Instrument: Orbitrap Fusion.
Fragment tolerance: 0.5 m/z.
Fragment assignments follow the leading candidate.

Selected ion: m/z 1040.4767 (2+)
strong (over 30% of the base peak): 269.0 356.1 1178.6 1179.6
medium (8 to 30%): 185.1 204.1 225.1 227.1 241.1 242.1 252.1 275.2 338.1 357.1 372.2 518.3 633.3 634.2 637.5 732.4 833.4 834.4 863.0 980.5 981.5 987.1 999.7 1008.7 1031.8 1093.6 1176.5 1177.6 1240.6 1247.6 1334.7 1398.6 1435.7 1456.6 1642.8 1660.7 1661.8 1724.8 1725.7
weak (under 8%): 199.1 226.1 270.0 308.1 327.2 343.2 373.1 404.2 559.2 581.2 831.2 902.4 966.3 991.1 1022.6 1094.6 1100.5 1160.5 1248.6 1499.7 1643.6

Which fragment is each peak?
y2+ 204.1
y3+ 275.2
y4+ 404.2
y5+ 518.3
y6+ 633.3
y7+ 732.4
y8+ 833.4
y9+ 980.5
y10+ 1093.6
y11+ 1240.6
y13+ 1398.6
y14+ 1499.7
y16+ 1724.8
y16++ 863.0
b2+ 269.0
b3+ 356.1
b5+ 581.2
b10+ 1100.5
b11+ 1247.6
b2-NH3+ 252.1
b3-H2O+ 338.1
a2+ 241.1
precursor-H2O++ 1031.8
b3+ M+1 357.1
y6+ M+1 634.2
y8+ M+1 834.4
y9+ M+1 981.5
y10+ M+1 1094.6
b11+ M+1 1248.6
y16+ M+1 1725.7

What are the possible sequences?
MHSPQTSAM[+15.9949]LFTVDNEAGK
Match confidence: secure, 99%

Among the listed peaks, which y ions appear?
y2, y3, y4, y5, y6, y7, y8, y9, y10, y11, y13, y14 and y16.

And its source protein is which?
Alanine--tRNA ligase, cytoplasmic (AARS1, P49588), residues 880 to 898.

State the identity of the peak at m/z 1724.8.
The peak at m/z 1724.8 comes from y16+, that is, the last 16 residues (PQTSAMLFTVDNEAGK), charge 1+.

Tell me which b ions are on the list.
b2, b3, b5, b10 and b11.